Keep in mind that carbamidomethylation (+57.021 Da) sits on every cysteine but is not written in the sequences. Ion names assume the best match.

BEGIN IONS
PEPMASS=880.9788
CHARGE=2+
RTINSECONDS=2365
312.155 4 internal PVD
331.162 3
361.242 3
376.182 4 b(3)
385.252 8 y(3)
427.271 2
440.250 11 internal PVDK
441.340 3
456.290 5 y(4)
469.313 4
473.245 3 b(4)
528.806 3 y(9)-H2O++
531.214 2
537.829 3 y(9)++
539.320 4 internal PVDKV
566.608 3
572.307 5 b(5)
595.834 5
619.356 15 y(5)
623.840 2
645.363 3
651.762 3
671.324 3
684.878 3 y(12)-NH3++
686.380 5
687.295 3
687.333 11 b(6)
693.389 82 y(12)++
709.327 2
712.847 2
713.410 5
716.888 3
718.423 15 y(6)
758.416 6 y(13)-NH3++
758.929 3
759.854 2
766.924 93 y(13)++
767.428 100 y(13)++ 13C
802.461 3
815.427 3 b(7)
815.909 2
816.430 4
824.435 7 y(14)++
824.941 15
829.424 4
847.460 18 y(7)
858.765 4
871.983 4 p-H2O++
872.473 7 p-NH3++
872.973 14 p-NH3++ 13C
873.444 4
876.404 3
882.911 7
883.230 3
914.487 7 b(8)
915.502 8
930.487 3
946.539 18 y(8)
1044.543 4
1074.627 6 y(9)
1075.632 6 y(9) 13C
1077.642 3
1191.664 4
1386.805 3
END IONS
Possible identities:
1) LDFPVDKVEVYAPIR, 0.99
Modifications: none
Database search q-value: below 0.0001
Measured neutral mass: 1759.943 Da
Order not shown by the fragments: P13-R15

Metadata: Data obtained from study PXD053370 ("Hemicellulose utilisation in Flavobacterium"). The sample analysed here came from Flavobacterium sp. F52. Recorded for this sample: strain: DSM2064 (UW101); material: whole cells; medium: minimal A medium with xyloglucan. Cleaved with trypsin. Measured on Orbitrap Fusion.